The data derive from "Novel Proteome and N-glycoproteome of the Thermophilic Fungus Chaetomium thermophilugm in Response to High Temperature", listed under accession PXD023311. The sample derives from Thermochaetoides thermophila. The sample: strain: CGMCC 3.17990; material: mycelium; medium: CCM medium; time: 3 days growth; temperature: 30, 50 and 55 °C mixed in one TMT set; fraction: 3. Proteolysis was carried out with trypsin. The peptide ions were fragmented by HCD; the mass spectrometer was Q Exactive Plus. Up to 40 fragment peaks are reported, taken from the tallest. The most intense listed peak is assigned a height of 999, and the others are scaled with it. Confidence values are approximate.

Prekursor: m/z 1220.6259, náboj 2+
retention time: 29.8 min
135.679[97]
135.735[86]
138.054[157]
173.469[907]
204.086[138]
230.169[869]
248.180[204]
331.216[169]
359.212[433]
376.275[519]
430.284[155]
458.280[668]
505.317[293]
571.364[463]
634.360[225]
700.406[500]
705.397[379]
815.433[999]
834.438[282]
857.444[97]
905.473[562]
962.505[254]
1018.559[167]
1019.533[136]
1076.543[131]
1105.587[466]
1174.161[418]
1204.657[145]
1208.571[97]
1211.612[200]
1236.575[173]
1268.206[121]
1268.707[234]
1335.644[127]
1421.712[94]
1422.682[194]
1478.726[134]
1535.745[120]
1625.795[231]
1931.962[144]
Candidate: (tmt)-EVLEDFGGC(cam)VSIAEAEEK(tmt)
Chance of being right: 90%
Elemental formula: C100[13C]8H172N22[15N]2O37S
Precursor mass error: +5.2 ppm
Intensity explained: 77%
Backbone bonds with an ion: 17 of 17
Source protein: Uncharacterized protein (CTHT_0053060, G0SDU8)
Taxon: Chaetomium thermophilum
Measured neutral mass: 2439.237 Da
Order not fixed by the main ion series: none
Peak annotations: intact tag = 230.169 | a(1) = 331.216 | b(1) = 359.212 | y(1) = 376.275 | a(2) = 430.284 | b(2) = 458.280 | y(2) = 505.317 | b(3) = 571.364 | y(3) = 634.360 | b(4) = 700.406 | y(4) = 705.397 | b(5) = 815.433 | y(5) = 834.438 | y(6) = 905.473 | b(6) = 962.505 | y(7) = 1018.559 | b(8) = 1076.543 | y(8) = 1105.587 | y(9) = 1204.657 | a(9) = 1208.571 | precursor-H2O^2+ = 1211.612 | b(9) = 1236.575 | b(10) = 1335.644 | y(11) = 1421.712 | b(11) = 1422.682 | y(12) = 1478.726 | b(12) = 1535.745 | y(13) = 1625.795